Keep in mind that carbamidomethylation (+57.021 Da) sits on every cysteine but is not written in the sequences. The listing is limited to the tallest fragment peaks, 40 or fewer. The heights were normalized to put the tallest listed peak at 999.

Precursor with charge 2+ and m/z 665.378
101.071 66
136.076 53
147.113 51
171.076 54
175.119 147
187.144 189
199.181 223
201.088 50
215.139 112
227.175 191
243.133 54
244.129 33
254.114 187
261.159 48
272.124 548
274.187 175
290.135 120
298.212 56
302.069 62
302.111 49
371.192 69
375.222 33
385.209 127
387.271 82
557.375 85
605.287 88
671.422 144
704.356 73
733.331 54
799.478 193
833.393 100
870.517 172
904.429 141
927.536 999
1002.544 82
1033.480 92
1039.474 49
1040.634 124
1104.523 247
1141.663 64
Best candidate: STTIGAQNGLLVR, almost certain
PTMs: none; Formula: C56H100N18O19; Theoretical neutral mass: 1328.7412 Da; Explained intensity: 62%; Cleavages seen: 10 of 12; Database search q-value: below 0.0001; Measured neutral mass: 1328.741 Da
Annotation:
* 175.119 = y1
* 274.187 = y2
* 387.271 = y3
* 557.375 = y5
* 671.422 = y6
* 799.478 = y7
* 870.517 = y8
* 927.536 = y9
* 1040.634 = y10
* 1141.663 = y11
* 290.135 = b3
* 171.076 = b2-H2O
* 272.124 = b3-H2O
* 385.209 = b4-H2O
* 187.144 = int TI-CO
* 215.139 = int TI
* 101.071 = Q immonium
Likely co-fragmented peptide: ILAEAEVSEDVR, 2+, precursor 665.84. Ions: b2 227.175, b3 298.212, y5 605.287, y6 704.356, y9 1033.480, y10 1104.523

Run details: Sample conditions: organism: Liquorilactobacillus hordei; strain: TMW 1.1822; material: whole culture cells; treatment: none (single culture); time: 10 hour; medium: water kefir medium. Protease for the digest: trypsin. The instrument in this experiment was Q Exactive HF; ions were fragmented by HCD.